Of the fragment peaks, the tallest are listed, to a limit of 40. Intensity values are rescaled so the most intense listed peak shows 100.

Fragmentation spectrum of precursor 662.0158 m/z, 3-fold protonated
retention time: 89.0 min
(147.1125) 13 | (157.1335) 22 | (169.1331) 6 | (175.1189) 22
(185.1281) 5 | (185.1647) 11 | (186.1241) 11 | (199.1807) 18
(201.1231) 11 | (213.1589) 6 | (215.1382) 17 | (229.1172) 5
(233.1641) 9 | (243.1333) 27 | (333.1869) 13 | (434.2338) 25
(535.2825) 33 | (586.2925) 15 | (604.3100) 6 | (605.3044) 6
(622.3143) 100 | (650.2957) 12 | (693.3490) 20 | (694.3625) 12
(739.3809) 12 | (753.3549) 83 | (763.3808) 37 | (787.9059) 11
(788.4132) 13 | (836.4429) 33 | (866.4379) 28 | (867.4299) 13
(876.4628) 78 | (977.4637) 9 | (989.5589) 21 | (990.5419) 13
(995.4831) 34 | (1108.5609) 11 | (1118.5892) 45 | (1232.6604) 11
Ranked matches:
* KQMFDLLIELMSTTTGR (prob. 0.99)
Formula: C86H146N22O27S2; Theoretical neutral mass: 1983.0169 Da; Error: +4.4 ppm; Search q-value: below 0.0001; From protein: DAD domain-containing protein (A0A7M7M662); Position in protein: 1019-1035; Stretches of unproven order: K1-D5, T15-G16
Labelled peaks: 175.12 y1, 201.12 internal DL-CO, 215.14 internal IE-CO, 229.12 internal DL, 243.13 internal IE, 333.19 y3, 434.23 y4, 535.28 y5, 604.31 y6-H2O, 622.31 y6, 650.30 b5, 753.35 y7, 763.38 b6, 866.44 y8, 876.46 b7, 977.46 y9-H2O, 995.48 y9, 1108.56 y10, 1118.59 b9

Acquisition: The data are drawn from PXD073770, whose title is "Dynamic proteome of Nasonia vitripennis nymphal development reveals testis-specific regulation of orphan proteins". In terms of species, the sample is from Nasonia vitripennis. Digested with trypsin. Instrument | Q Exactive HF.